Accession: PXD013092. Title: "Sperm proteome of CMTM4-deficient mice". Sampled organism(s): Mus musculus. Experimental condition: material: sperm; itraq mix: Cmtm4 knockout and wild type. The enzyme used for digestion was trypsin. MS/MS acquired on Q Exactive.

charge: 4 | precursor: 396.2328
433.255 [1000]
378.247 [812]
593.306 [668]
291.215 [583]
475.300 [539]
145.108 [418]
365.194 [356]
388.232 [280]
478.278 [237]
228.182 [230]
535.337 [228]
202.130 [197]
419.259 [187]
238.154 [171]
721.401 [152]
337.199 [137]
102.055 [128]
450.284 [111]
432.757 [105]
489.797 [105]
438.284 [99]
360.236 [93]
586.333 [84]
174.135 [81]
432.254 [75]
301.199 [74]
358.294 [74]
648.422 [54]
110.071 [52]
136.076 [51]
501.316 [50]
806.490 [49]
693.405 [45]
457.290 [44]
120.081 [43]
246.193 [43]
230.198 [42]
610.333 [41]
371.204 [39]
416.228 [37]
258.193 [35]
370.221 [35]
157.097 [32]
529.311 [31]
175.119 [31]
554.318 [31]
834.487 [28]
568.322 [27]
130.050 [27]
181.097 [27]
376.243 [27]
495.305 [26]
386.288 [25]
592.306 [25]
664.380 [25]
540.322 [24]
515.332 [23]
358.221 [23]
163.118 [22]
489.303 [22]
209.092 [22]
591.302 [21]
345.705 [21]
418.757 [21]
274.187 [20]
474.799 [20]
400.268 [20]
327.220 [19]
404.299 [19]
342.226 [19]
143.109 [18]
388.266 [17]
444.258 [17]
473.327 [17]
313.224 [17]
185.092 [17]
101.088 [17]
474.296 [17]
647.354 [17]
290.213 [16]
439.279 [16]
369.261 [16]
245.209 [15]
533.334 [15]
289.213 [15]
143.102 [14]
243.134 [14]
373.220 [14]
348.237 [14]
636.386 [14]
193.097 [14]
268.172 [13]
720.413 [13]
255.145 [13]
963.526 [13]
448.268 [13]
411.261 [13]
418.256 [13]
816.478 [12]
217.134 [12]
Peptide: (itraq4)-GYLDK(itraq4)LEPSK(itraq4) (confidence 90%)
Molecular formula: C64[13C]9H120N15[15N]3O20; Precursor error: -7.5 ppm; Matched intensity: 71%; Bond coverage: 9 of 9; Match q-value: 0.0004; Protein's organism: Mus musculus; Measured neutral mass: 1580.902 Da; Residues the ladder does not order: none
Annotation:
E immonium: 102.06
Y immonium: 136.08
intact tag: 145.11
internal-PS-CO: 157.10
a1: 174.14
internal-PS: 185.09
b1: 202.13
y3++: 238.15
internal-LE: 243.13
y1-NH3: 274.19
y1: 291.22
a2: 337.20
internal-K(itraq4)L-CO: 358.29
y2-H2O: 360.24
b2: 365.19
y2: 378.25
internal-K(itraq4)L: 386.29
internal-DK(itraq4): 388.23
b5++: 433.26
a3: 450.28
y3-H2O: 457.29
y3: 475.30
b3: 478.28
b6++: 489.80
internal-LDK(itraq4): 501.32
internal-K(itraq4)LE: 515.33
b7++: 554.32
y4-H2O: 586.33
b4: 593.31
internal-YLDK(itraq4): 664.38